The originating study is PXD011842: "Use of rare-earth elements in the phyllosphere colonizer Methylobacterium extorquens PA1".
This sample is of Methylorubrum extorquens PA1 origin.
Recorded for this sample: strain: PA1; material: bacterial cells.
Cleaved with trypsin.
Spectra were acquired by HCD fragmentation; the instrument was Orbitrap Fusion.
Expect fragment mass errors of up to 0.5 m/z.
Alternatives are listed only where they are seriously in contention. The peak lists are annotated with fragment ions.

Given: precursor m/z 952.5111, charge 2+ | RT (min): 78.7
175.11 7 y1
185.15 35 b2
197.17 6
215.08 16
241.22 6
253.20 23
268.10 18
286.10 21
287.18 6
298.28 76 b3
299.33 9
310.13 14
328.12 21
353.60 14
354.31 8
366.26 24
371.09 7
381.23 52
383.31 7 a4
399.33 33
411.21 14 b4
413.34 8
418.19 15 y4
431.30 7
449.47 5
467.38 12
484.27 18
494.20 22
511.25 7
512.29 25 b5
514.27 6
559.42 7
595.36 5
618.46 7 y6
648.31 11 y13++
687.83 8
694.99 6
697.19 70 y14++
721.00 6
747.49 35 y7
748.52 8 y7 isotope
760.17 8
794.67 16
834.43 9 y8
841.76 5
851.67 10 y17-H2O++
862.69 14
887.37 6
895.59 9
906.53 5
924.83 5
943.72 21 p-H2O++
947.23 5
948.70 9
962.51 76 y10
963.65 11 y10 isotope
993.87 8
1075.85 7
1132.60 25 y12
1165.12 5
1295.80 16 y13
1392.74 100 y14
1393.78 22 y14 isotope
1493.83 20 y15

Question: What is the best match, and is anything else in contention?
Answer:
- LALLTPYGLGASEAEATAR (confident)